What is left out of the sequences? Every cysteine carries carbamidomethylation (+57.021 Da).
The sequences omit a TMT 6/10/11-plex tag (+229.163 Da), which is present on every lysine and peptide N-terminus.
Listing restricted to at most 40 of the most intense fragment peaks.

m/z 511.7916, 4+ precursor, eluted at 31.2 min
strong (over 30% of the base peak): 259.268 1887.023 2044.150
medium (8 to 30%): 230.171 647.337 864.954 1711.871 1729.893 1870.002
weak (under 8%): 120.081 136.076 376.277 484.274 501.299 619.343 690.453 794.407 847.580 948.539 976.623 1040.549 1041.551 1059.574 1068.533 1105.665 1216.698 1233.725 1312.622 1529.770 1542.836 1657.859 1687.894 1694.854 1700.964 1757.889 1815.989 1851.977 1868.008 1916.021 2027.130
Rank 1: DRYFQEENKK
P(correct): 0.99
Could also be: none found
Modifications: only the fixed ones; Calculated mass: 2043.1358 Da; Precursor error: +0.7 ppm; Explained intensity: 37%; Bonds covered: 6 of 9; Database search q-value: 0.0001; From protein: Inosine-5'-monophosphate dehydrogenase (guaB, P21879); Residues: 403-412; Protein's organism: Bacillus subtilis
Peak annotations: imm. F (120.081) | imm. Y (136.076) | intact tag (230.171) | y1 (376.277) | b2-NH3 (484.274) | b2 (501.299) | b3-NH3 (647.337) | b4-NH3 (794.407) | y3 (847.580) | y4 (976.623) | b6 (1068.533) | y5 (1105.665) | y6-NH3 (1216.698) | y6 (1233.725) | prec (2044.150)

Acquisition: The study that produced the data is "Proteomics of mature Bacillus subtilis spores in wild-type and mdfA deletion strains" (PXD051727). Taxon: Bacillus subtilis PY79. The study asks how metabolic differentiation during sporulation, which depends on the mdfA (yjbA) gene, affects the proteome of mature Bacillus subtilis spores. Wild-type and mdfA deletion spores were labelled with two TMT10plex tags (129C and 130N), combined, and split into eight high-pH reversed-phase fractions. Digestion was done with trypsin. MS used: Orbitrap Fusion.